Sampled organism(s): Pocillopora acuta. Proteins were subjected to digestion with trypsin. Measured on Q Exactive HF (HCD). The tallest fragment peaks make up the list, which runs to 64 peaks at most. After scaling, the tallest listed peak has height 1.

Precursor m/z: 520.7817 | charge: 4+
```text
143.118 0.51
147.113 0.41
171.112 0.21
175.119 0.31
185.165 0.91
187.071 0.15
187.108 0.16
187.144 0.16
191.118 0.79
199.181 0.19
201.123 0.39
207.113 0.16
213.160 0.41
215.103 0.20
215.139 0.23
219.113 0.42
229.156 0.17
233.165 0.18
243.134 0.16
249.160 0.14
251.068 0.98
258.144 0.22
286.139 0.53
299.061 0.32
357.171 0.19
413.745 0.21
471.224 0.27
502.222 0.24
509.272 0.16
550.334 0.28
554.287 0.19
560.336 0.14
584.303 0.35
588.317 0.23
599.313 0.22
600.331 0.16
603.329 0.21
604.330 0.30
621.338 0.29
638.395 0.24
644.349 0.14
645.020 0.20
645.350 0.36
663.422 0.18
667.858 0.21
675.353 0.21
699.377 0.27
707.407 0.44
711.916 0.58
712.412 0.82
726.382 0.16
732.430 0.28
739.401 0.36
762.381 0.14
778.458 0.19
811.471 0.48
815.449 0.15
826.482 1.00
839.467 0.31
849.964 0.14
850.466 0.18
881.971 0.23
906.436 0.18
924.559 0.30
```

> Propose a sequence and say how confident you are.
FAVDAVKLEDM[Oxidation]IKSELQK
Confidence: 99%

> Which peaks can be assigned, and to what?
y1 147.113; a2 191.118; b2 219.113; y2-NH3 258.144; AVD internal 286.139; b8-H2O^2 413.745; y9^2 554.287; y15^3 588.317; y5 604.330; y16^3 621.338; y17^3 645.020; y17^3 13C 645.350; y11^2 675.353; y12-CH4SO^2 707.407; y6 732.430; y12^2 739.401; y14-H2O^2 815.449; b8-H2O 826.482; y15-CH4SO^2 849.964; y15-CH4SO^2 13C 850.466; y15^2 881.971

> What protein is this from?
Transaldolase (pdam_00006654, A0A3M6TKN8, Pocillopora damicornis), residues 304 to 321 (other genes whose proteins hold it: 1).

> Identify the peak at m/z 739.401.
The annotation at m/z 739.401 is y12^2, which stands for the last 12 residues (KLEDMIKSELQK), charge 2+.

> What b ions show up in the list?
b2.

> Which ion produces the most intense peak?
Assignment for m/z 826.482: b8-H2O, i.e. the first 8 residues (FAVDAVKL), charge 1+ after loss of water.